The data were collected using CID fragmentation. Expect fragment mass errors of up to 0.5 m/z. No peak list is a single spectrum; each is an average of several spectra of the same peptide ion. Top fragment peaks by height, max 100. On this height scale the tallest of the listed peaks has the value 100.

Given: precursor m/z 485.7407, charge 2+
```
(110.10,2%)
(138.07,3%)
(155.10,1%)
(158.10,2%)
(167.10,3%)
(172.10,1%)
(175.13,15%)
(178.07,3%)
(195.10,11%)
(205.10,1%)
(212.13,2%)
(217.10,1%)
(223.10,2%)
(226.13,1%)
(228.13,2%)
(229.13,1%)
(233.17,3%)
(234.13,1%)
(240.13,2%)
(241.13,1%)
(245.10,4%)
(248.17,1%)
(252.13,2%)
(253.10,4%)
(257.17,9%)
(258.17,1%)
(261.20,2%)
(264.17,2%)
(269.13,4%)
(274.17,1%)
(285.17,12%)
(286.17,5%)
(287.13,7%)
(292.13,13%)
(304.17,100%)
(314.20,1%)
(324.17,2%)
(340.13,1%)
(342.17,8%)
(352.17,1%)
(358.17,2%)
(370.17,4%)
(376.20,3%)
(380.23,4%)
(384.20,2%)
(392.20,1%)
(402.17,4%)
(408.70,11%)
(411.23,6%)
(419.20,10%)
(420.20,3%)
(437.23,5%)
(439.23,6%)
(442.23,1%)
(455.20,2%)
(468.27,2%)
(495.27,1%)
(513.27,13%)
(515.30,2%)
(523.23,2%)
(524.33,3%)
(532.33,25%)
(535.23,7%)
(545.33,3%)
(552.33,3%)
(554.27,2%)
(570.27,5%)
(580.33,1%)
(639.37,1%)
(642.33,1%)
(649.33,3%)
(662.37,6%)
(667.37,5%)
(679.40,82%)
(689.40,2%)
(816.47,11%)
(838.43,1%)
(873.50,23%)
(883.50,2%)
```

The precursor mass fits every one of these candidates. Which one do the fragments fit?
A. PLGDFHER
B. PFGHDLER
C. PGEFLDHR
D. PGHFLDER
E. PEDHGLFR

Chosen: D (PGHFLDER). A count of matched b and y ions gives 7 for A, 9 for B, 6 for C, 15 for D and 6 for E.

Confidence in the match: firm
Matched peaks: 110.10 Imm-H, 175.13 y(1), 264.17 a(3), 287.13 y(2)-NH3, 292.13 b(3), 304.17 y(2), 402.17 y(3)-NH3, 408.70 y(6)^2+, 411.23 a(4), 419.20 y(3), 420.20 y(3) iso1, 437.23 y(7)^2+, 439.23 b(4), 515.30 y(4)-NH3, 524.33 a(5), 532.33 y(4), 552.33 b(5), 649.33 b(6)-H2O, 662.37 y(5)-NH3, 667.37 b(6), 679.40 y(5), 816.47 y(6), 873.50 y(7)